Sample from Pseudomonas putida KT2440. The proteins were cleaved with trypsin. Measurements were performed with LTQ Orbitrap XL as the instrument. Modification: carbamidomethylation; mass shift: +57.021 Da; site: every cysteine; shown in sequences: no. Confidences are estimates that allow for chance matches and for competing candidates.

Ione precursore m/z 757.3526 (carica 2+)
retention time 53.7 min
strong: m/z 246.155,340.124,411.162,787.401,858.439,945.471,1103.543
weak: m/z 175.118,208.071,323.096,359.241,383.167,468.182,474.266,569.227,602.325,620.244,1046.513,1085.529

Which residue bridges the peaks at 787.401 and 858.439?
The spacing of 71.038 matches alanine (A), whose residue mass is 71.037.

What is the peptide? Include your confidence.
[Gln->pyro-Glu]-QNNAGTSAGQQDIAR
Reliability: 99%

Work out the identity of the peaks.
175.118: y1, 208.071: b2-H2O, 246.155: y2, 323.096: b3-NH3, 340.124: b3, 359.241: y3, 383.167: a4, 411.162: b4, 468.182: b5, 474.266: y4, 569.227: b6, 602.325: y5, 787.401: y7, 858.439: y8, 945.471: y9, 1046.513: y10, 1085.529: y11-H2O, 1103.543: y11

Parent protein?
Mannose/glucose ABC transporter, glucose-binding periplasmic protein (gtsA, Q88P38), residues 313 to 327.

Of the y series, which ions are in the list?
y1, y2, y3, y4, y5, y7, y8, y9, y10 and y11.

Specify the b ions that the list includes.
b3, b4, b5 and b6.